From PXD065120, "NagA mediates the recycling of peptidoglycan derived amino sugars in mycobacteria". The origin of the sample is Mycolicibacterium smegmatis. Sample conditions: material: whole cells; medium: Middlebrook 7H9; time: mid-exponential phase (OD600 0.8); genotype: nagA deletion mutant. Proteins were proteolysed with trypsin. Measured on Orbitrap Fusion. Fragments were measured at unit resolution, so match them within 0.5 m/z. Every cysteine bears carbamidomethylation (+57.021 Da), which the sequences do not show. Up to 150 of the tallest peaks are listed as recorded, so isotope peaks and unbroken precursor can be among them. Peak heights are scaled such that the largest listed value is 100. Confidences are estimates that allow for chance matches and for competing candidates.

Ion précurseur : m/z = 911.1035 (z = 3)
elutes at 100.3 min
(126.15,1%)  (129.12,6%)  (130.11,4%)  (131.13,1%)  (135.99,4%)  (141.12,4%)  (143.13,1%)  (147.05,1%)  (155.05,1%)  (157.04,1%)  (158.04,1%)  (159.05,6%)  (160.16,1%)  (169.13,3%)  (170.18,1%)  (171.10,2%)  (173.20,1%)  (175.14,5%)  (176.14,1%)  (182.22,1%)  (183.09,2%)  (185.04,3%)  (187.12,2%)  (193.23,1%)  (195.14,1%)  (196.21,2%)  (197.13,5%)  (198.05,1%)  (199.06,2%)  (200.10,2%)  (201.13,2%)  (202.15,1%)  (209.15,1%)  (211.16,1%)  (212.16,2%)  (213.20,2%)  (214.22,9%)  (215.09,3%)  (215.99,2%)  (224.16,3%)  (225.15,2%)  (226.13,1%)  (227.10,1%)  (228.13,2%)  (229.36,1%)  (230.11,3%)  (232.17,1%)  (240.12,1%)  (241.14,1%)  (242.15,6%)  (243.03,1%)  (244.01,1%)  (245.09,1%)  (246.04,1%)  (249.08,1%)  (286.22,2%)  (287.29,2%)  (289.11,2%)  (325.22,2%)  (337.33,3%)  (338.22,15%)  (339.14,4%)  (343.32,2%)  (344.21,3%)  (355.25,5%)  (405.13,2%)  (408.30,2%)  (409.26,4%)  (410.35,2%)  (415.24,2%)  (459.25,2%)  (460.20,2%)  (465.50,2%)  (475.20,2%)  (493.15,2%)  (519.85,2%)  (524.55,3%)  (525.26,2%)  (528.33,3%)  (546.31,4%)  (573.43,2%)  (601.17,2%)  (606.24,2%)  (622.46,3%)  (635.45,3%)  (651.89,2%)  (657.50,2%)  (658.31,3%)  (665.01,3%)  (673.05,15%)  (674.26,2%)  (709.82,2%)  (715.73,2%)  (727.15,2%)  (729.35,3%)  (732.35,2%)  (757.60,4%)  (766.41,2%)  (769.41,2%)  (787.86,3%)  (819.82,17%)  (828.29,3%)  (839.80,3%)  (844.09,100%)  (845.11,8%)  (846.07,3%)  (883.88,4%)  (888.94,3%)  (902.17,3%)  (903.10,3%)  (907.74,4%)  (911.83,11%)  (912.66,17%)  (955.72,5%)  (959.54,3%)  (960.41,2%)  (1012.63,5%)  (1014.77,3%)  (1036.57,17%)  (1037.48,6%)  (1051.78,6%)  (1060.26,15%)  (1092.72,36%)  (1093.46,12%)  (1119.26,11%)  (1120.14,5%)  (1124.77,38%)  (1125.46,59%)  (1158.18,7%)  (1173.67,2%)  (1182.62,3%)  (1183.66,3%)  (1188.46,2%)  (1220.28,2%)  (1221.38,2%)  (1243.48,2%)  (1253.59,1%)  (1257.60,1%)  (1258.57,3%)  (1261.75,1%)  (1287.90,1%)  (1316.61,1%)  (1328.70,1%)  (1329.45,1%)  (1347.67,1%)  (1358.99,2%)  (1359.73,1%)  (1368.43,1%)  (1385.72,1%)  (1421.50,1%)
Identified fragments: y(1) (175.14), y(2) (289.11), y(4) (475.20), y(5) (546.31), y(6) (732.35), y(9) (959.54), y(17)++ (844.09), b(21)++ (1093.46), y(5)-H2O (528.33), y(12)-H2O (1182.62), a(3) (338.22), imm Y (135.99), imm W (159.05)
Best hit: DLHTGELYDDTITGIGAGGIWAADNR 99%
Modified residues: none
Chemical formula: C118H179N33O42
Theoretical neutral mass: 2730.2885 Da
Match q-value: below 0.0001
Organism: Mycolicibacterium smegmatis